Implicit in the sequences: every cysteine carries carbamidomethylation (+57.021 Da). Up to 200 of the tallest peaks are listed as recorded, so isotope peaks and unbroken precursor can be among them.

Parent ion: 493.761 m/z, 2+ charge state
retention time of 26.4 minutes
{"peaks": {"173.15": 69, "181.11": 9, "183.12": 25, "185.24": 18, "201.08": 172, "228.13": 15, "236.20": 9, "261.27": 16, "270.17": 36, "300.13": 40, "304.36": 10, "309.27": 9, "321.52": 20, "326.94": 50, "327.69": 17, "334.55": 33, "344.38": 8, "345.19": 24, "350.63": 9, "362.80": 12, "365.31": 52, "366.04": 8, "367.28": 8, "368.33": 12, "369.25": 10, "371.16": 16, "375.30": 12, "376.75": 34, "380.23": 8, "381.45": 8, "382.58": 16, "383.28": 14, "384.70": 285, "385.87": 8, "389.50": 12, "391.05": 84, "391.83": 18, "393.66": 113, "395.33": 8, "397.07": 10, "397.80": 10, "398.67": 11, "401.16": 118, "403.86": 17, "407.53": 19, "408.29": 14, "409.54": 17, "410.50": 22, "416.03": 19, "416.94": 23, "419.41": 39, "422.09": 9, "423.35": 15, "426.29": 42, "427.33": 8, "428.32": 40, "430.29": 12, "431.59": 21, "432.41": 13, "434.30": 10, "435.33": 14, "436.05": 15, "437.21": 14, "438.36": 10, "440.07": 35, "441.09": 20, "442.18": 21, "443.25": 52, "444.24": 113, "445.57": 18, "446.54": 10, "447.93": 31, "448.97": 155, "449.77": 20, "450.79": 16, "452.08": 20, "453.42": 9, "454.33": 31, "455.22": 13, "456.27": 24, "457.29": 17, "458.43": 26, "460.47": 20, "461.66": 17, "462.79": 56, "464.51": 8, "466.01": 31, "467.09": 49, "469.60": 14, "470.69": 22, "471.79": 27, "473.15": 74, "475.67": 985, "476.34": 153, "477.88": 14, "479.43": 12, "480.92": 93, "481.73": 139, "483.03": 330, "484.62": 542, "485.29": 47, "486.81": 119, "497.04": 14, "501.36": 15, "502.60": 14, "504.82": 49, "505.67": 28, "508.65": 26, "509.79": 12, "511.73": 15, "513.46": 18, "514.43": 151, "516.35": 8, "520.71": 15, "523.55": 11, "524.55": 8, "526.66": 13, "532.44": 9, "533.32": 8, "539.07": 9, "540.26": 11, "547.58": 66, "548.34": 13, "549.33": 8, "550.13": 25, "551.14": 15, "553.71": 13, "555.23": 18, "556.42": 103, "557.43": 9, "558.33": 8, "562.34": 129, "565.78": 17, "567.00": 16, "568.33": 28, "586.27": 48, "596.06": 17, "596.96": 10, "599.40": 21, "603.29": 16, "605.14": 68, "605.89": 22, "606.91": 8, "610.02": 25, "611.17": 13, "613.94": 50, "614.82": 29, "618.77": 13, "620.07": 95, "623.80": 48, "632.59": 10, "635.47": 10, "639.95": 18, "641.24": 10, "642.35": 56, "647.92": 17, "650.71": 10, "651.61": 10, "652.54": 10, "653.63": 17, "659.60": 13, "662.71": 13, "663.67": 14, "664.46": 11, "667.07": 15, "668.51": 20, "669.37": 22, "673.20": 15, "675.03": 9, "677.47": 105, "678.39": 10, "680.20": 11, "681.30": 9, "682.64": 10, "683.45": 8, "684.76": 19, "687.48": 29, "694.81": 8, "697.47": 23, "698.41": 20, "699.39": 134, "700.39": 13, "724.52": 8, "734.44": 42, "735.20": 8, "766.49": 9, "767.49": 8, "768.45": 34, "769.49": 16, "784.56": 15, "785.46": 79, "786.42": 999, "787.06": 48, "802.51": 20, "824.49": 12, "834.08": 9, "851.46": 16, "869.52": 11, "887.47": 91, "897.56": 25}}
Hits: {"VTSGQLTDR[+10.0083]": "99%"}
Modified residues: a heavy SILAC label on R9; Chemical formula: C33[13C]6H69N9[15N]4O16; Calculated mass: 985.5068 Da; Bond coverage: 8 of 8; Precursor neutral mass: 985.507 Da
Fragment annotation: y7 786.42 | p-H2O²⁺ 484.62 | y7-H2O²⁺ 384.70 | b2 201.08 | y4 514.43 | y6 699.39 | y3 401.16 | y8²⁺ 444.24 | y7²⁺ 393.66 | y8 887.47 | b8-NH3 785.46 | b5 473.15 | a2 173.15 | y5 642.35 | b6 586.27 | y2 300.13 | b3-H2O 270.17 | y7-H2O 768.45 | b7 687.48 | b6-H2O 568.33 | b2-H2O 183.12 | b5-NH3 456.27 | b4 345.19 | b7-H2O 669.37 | b8 802.51 | y7-H2O 13C 769.49 | y6 13C 700.39

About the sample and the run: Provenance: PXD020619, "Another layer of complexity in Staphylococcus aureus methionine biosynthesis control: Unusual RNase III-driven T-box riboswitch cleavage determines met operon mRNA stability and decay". The sample was taken from Staphylococcus aureus subsp. aureus str. Newman. Enzymatic digestion was performed using trypsin. Fragmentation technique: CID. Fragment tolerance: 0.5 m/z.